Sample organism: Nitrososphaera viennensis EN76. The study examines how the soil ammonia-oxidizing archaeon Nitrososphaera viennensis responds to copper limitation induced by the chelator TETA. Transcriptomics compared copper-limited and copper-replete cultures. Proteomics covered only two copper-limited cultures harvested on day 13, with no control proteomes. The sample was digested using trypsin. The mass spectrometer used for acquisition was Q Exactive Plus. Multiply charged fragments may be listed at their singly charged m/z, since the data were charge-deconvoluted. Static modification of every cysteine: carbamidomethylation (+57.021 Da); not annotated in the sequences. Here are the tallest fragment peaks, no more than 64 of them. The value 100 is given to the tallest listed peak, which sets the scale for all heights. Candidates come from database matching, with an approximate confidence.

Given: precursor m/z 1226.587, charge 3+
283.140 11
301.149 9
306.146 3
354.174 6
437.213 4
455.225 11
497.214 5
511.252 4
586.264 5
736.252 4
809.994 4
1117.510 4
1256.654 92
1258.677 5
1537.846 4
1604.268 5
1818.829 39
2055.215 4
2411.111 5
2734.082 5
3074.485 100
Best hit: AGATATMPVMDAFWGDRMGQLVDPFGHVWSVATR 60%
Identified fragments:
283.140	b4-18
301.149	b4
354.174	b5-18
455.225	b6-18
586.264	b7-18
1117.510	b12
1256.654	y11
3074.485	y27